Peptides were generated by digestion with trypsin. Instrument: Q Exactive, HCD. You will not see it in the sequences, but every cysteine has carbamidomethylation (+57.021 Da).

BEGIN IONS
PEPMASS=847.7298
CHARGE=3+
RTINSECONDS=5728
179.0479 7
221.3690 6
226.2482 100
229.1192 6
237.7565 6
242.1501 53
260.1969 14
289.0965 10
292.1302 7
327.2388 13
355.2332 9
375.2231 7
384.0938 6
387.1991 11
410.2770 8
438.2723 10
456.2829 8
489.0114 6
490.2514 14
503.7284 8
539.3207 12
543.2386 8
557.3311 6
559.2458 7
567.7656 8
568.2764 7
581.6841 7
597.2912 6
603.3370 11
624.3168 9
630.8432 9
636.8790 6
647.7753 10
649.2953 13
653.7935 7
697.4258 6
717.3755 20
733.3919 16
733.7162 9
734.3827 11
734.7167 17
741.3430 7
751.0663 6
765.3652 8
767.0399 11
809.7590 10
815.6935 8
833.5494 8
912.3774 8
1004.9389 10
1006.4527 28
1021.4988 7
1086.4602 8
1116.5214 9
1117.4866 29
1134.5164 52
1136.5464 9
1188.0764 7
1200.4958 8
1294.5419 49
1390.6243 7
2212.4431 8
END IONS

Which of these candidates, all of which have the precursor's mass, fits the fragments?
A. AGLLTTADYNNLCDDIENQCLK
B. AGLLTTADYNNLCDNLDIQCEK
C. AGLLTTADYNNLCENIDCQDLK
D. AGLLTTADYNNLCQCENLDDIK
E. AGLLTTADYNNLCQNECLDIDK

Option: D; peptide: AGLLTTADYNNLCQCENLDDIK. b and y ions matched: 9 for A, 8 for B, 10 for C, 15 for D and 13 for E.

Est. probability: 0.99
Fragment ions: 229.1192 (internal LD), 242.1501 (b3), 260.1969 (y2), 289.0965 (internal CQ), 327.2388 (a4), 355.2332 (b4), 375.2231 (y3), 438.2723 (b5-H2O), 456.2829 (b5), 490.2514 (y4), 503.7284 (y8++), 539.3207 (b6-H2O), 557.3311 (b6), 559.2458 (y9-NH3++), 567.7656 (y9++), 603.3370 (y5), 647.7753 (y10++), 717.3755 (y6), 1006.4527 (y8), 1116.5214 (b11-H2O), 1117.4866 (y9-NH3), 1134.5164 (y9), 1294.5419 (y10), 1390.6243 (b13-NH3)